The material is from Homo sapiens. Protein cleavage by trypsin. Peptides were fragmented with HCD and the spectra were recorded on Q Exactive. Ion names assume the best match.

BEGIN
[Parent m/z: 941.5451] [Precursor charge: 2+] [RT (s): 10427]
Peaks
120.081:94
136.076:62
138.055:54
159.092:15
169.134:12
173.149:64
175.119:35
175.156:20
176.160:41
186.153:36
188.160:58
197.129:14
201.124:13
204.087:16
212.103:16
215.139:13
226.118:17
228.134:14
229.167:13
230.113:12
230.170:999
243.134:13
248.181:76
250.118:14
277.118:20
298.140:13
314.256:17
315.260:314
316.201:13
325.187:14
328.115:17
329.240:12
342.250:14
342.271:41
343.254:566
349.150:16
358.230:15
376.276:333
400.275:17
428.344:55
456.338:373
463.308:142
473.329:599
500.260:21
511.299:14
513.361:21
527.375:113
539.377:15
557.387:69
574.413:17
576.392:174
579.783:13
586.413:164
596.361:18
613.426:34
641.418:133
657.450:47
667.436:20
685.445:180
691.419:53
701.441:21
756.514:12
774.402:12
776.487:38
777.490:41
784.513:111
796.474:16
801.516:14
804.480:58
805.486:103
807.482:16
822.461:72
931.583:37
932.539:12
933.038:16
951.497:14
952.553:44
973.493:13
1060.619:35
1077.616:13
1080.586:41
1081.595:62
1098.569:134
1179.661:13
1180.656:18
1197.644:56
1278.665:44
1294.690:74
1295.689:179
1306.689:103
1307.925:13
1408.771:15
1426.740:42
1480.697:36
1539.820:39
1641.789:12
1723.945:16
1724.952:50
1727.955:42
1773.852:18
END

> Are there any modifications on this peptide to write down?
The answer is yes: a TMT 6/10/11-plex tag on the N-terminus and a TMT 6/10/11-plex tag on K12.

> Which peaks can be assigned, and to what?
immonium F 120.081, int IT-H2O 197.129, int IS 201.124, int TQ-H2O 212.103, int IT 215.139, int QV 228.134, int TQ 230.113, whole tag 230.170, int FE 277.118, a1 315.260, b1 343.254, y1 376.276, a2 428.344, b2 456.338, y2 463.308, b3-H2O 539.377, b3 557.387, y3 576.392, a4 657.450, b4-H2O 667.436, b4 685.445, y4 691.419, a5 756.514, b5 784.513, y5 822.461, b6 931.583, prec-H2O²⁺ 932.539, prec-H2O²⁺ 13C 933.038, y6 951.497, b7 1060.619, y7 1098.569, y8 1197.644, b9 1306.689, y10 1426.740, y11 1539.820

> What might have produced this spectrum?
1. (tmt)-IITQVFEMDISK(tmt) - confident

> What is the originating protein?
TBC1 domain family member 4 (TBC1D4, O60343), residues 1159 to 1170.